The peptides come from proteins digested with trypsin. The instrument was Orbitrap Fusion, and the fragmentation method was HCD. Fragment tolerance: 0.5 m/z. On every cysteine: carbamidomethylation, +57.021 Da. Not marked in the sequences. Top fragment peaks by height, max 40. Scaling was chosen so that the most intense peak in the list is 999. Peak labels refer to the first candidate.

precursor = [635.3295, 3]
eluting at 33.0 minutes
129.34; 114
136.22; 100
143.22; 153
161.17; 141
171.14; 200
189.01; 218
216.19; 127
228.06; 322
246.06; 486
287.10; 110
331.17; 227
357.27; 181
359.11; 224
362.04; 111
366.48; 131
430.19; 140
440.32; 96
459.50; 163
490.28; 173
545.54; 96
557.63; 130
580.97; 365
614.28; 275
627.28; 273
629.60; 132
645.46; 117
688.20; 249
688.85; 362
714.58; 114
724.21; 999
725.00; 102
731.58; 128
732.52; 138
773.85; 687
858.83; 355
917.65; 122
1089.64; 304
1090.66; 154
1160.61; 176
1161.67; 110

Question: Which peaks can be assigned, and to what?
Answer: 362.04 [y4]; 490.28 [y5]; 366.48 [y8^2]; 1089.64 [y12]; 545.54 [y12^2]; 1160.61 [y13]; 580.97 [y13^2]; 688.20 [y15^2]; 724.21 [y16^2]; 773.85 [y17^2]; 858.83 [y19^2]; 189.01 [b2]; 246.06 [b3]; 359.11 [b4]; 287.10 [y3-H2O]; 228.06 [b3-H2O]; 440.32 [b5-H2O]; 331.17 [a4]; 430.19 [y14^3 or a5]; 459.50 [y10^2 or y15^3]; 629.60 [p-H2O^3]; 1090.66 [y12+i]; 1161.67 [y13+i]

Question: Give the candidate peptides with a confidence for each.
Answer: TSGLVASQAGDADGAIKGSAK
Chance of being right: 99%
Other contenders: nothing close

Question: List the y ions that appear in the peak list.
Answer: y4, y5, y8, y12, y13, y15, y16, y17 and y19.